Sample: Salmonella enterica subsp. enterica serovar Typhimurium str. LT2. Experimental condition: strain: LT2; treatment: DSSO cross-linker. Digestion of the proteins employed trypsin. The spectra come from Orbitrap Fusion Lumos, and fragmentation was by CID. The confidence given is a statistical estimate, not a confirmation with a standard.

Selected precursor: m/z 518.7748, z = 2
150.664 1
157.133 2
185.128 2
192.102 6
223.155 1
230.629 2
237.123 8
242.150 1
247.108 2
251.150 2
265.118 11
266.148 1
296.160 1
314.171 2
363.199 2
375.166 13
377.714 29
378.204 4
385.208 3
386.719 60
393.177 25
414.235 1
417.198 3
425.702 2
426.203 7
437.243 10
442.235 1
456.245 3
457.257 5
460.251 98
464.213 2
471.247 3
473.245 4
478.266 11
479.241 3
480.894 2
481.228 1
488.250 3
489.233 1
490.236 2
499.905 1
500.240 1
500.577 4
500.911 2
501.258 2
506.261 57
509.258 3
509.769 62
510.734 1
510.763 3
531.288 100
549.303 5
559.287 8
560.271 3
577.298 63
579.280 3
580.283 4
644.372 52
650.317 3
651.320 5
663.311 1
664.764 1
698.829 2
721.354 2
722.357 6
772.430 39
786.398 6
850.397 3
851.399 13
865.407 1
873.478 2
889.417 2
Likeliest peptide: YTQIAPTSR (high, 99%)
Modified residues: none
Elemental formula: C45H73N13O15
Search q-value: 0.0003
Labelled peaks: [(157.13, "int. IA-CO"), (185.13, "int. IA"), (230.63, "y4++"), (237.12, "a2"), (242.15, "int. QI"), (247.11, "b2-H2O"), (265.12, "b2"), (266.15, "y5++"), (363.20, "y3"), (375.17, "b3-H2O"), (377.71, "y7-H2O++"), (378.20, "y7-NH3++"), (386.72, "y7++"), (393.18, "b3"), (414.24, "int. TQIA"), (437.24, "y8++"), (460.25, "y4"), (478.27, "a4"), (488.25, "b4-H2O"), (489.23, "b4-NH3"), (506.26, "b4"), (509.77, "p-H2O++"), (531.29, "y5"), (549.30, "a5"), (559.29, "b5-H2O"), (560.27, "b5-NH3"), (577.30, "b5"), (644.37, "y6"), (772.43, "y7"), (873.48, "y8")]